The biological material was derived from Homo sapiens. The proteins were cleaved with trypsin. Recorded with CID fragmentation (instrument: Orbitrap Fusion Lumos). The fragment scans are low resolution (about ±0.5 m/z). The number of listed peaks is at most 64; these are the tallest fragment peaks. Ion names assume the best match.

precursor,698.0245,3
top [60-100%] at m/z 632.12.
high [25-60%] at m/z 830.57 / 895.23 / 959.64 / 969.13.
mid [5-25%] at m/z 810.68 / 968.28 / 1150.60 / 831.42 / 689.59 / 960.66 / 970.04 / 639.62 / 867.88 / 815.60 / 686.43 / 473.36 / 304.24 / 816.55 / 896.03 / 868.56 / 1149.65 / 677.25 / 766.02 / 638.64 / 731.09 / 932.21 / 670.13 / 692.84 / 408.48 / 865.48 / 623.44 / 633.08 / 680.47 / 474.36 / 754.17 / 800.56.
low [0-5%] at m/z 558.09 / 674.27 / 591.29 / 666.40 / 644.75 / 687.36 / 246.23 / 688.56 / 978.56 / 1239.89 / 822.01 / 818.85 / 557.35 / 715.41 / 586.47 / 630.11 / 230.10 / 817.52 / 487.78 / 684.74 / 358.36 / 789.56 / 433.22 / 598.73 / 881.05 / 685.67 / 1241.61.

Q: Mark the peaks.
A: y2 (304.24) | b1 (358.36) | y3 (433.22) | b2 (473.36) | b3 (586.47) | y9 2+ (632.12) | y10 2+ (689.59) | b4 (715.41) | y11 2+ (754.17) | b10 2+ (766.02) | y12 2+ (810.68) | b5 or b11 2+ (830.57) | y13 2+ (867.88) | b12 2+ (895.23) | b13 2+ (959.64)

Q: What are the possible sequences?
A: (tmt)-QDLEDASNK(tmt)AEEER 99%

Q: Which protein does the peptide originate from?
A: GRIP and coiled-coil domain-containing protein 1 (GCC1, Q96CN9), residues 195 to 208.

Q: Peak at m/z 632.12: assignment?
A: m/z 632.12 corresponds to y9 2+, i.e. the last 9 residues (ASNKAEEER), charge 2+.